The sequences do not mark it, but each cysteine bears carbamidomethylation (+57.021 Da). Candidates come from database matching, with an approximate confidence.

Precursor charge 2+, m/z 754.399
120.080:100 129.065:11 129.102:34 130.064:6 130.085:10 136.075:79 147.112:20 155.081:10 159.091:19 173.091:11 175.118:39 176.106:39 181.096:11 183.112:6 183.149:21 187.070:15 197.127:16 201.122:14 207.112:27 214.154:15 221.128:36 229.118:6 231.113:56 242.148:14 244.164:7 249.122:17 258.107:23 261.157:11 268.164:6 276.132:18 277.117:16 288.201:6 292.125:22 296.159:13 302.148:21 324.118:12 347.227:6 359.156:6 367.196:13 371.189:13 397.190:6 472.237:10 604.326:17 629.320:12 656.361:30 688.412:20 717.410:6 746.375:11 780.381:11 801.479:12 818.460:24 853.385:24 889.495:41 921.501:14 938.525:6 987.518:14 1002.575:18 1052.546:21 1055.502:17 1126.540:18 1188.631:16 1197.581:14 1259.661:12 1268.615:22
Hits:
1) FTAGEIATIQELSK (very high)
Modifications: none | Formula: C67H110N16O23 | Bonds covered: 9 of 13 | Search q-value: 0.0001 | Protein match: Intraflagellar transport-associated protein (Iftap, Q9CQI4) | Order not shown by the fragments: F1-T2, G4-E5, Q10-E11, L12-S13
Fragment assignments: 120.08 -> F immonium, 231.11 -> b2-18, 889.50 -> y8, 221.13 -> a2, 129.10 -> y1-18, 818.46 -> y7, 258.11 -> internal AGE, 302.15 -> b3-18, 147.11 -> y1, 1002.58 -> y9, 604.33 -> y5, 249.12 -> b2, 1188.63 -> y11, 371.19 -> internal IQE, 1259.66 -> y12, 472.24 -> internal TIQE, 130.09 -> y1-17, 359.16 -> internal TAGE, 717.41 -> y6, 347.23 -> y3

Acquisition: Sample: Mus musculus. Recorded for this sample: material: male germ cells; fraction: fraction 2. Proteins were cut into peptides with trypsin. Run on Q Exactive HF, fragmented with HCD.